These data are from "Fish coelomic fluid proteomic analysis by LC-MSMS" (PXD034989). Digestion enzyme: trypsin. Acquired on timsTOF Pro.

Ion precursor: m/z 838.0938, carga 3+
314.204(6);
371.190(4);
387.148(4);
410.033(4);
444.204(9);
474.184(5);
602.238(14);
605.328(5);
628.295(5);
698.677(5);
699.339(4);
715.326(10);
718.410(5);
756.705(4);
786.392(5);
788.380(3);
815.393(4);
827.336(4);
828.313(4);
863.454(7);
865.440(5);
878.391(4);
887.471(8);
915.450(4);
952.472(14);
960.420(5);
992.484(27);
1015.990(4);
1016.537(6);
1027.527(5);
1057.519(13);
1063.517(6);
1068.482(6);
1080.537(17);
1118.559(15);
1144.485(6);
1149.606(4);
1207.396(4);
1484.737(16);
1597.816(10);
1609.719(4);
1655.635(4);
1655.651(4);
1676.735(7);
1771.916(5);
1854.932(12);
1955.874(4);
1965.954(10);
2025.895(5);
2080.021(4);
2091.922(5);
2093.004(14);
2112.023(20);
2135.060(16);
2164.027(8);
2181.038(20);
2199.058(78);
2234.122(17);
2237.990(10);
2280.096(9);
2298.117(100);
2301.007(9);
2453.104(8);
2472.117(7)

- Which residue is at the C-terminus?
  K = lysine.

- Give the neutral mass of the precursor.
  That works out to 2511.260 Da: (m/z − 1.00728) × 3.

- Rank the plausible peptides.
  TIVSQEEQIYQLQSM[+15.9949]LESNKK
ID confidence: almost certain

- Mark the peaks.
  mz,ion
605.328,y(5)+
718.410,y(6)+
865.440,y(7)+
952.472,y(8)+
1080.537,y(9)+
1484.737,y(12)+
1597.816,y(13)+
863.454,y(14)++
1854.932,y(15)+
992.484,y(16)++
2112.023,y(17)+
2199.058,y(18)+
2298.117,y(19)+
314.204,b(3)+
915.450,b(8)+
1016.537,y(9)-CH4SO+
1063.517,y(9)-NH3+
1965.954,y(16)-H2O+
2135.060,y(18)-CH4SO+
2181.038,y(18)-H2O+
2234.122,y(19)-CH4SO+
2280.096,y(19)-H2O+
371.190,EQI internal
387.148,QEE internal
444.204,VSQE internal
474.184,SQEE internal